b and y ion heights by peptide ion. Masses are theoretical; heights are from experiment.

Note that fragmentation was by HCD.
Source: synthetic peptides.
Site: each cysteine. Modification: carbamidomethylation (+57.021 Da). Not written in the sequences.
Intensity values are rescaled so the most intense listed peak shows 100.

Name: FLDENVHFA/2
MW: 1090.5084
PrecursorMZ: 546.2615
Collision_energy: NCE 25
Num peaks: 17
237.123 4 y2
261.160 37 b2
374.182 15 y3
376.187 9 b3
416.185 1 y7++
428.203 3 b7++
472.727 6 y8++
473.251 4 y4
501.738 3 b8++
505.229 2 b4
587.294 7 y5
619.272 1 b5
716.336 11 y6
718.341 2 b6
831.363 100 y7
855.400 4 b7
944.447 14 y8

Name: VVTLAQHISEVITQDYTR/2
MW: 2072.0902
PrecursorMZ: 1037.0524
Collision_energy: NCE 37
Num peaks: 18
175.119 19 y1
199.144 23 b2
300.192 34 b3
413.276 5 b4
439.230 39 y3
484.313 10 b5
554.257 4 y4
749.430 17 b7
783.363 20 y6
862.515 6 b8
896.447 23 y7
995.516 24 y8
1078.589 6 b10
1124.558 17 y9
1211.590 100 y10
1324.674 65 y11
1461.733 31 y12
1589.792 13 y13

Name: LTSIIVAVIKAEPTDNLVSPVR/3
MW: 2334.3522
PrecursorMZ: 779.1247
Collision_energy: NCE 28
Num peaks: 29
175.119 8 y1
215.139 30 b2
302.171 14 b3
371.240 9 y3
415.255 28 b4
458.272 28 y4
528.339 12 b5
549.301 28 y10++
557.341 31 y5
627.408 5 b6
670.425 4 y6
698.445 4 b7
713.388 17 y13++
769.930 29 y14++
784.468 13 y7
819.465 29 y15++
854.983 67 y16++
899.495 6 y8
904.517 100 y17++
961.060 68 y18++
1000.542 5 y9
1017.602 7 y19++
1061.118 48 y20++
1097.595 39 y10
1111.641 6 y21++
1226.638 15 y11
1238.772 7 b12
1297.675 17 y12
1425.770 7 y13

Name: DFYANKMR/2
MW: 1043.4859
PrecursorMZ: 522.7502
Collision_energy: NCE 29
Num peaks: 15
175.119 10 y1
263.103 43 b2
274.652 3 y4++
306.159 11 y2
310.171 7 y5++
391.703 78 y6++
426.166 13 b3
434.254 10 y3
465.237 36 y7++
497.203 3 b4
548.297 42 y4
619.334 100 y5
782.398 91 y6
870.381 1 b7
929.466 1 y7

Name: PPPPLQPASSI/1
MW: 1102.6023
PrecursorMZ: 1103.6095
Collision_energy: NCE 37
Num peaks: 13
195.113 64 b2
219.134 7 y2
292.166 13 b3
377.203 3 y4
389.218 3 b4
474.256 45 y5
502.302 14 b5
602.314 6 y6
630.361 15 b6
798.451 3 b8
812.451 11 y8
909.504 100 y9
1006.557 37 y10

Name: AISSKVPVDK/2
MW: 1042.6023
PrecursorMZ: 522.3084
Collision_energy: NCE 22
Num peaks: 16
147.113 12 y1
185.128 33 b2
262.140 9 y2
272.160 8 b3
359.193 2 b4
430.248 100 y8++
458.261 25 y4
486.790 12 y9++
487.287 11 b5
557.329 18 y5
586.356 19 b6
685.424 7 y6
772.456 14 y7
782.477 7 b8
859.488 78 y8
897.504 12 b9

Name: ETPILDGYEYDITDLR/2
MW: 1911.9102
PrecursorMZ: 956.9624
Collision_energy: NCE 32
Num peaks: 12
288.203 68 y2
504.278 14 y4
617.362 20 y5
732.389 11 y6
841.917 19 y14++
895.452 25 y7
1024.495 34 y8
1187.558 21 y9
1244.579 92 y10
1359.606 100 y11
1472.690 78 y12
1585.774 14 y13

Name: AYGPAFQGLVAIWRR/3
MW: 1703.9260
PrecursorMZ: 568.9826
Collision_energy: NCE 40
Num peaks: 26
175.119 47 y1
235.108 26 b2
259.153 1 y3++
292.129 8 b3
315.695 1 y4++
331.220 3 y2
351.214 2 y5++
389.182 1 b4
400.748 3 y6++
457.290 4 y7++
485.801 33 y8++
517.299 6 y3
549.830 34 y9++
623.364 71 y10++
630.383 3 y4
658.883 69 y11++
701.421 7 y5
707.409 35 y12++
735.920 100 y13++
800.489 4 y6
817.452 6 y14++
913.573 1 y7
970.594 6 y8
1098.653 3 y9
1245.721 1 y10
1316.759 1 y11

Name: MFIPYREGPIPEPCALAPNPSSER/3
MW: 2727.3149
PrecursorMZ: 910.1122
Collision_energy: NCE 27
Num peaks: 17
279.116 51 b2
392.200 10 b3
393.691 15 y7++
521.270 8 y10++
575.278 17 y5
649.812 61 y12++
762.859 29 y14++
786.374 100 y7
857.411 43 y8
879.921 13 b15++
970.495 24 y9
1041.532 14 y10
1169.068 65 y21++
1169.572 82 b21++
1204.618 53 b10
1298.616 31 y12
1430.714 35 b12

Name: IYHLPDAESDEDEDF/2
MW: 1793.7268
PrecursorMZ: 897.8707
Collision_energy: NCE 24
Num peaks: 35
166.086 27 y1
277.155 3 b2
281.113 63 y2
410.156 9 y3
414.214 25 b3
470.232 2 b8++
513.748 1 b9++
525.183 9 y4
527.298 40 b4
571.262 10 b10++
624.350 1 b5
635.783 10 b11++
654.225 5 y5
693.296 46 b12++
739.377 11 b6
757.818 32 b13++
769.252 3 y6
810.414 18 b7
815.331 100 b14++
841.329 1 y14++
856.284 10 y7
939.457 48 b8
985.327 3 y8
1026.489 16 b9
1056.364 3 y9
1141.516 21 b10
1171.391 1 y10
1268.444 9 y11
1270.559 31 b11
1381.528 2 y12
1385.586 23 b12
1514.628 29 b13
1518.587 2 y13
1629.655 11 b14
1681.650 1 y14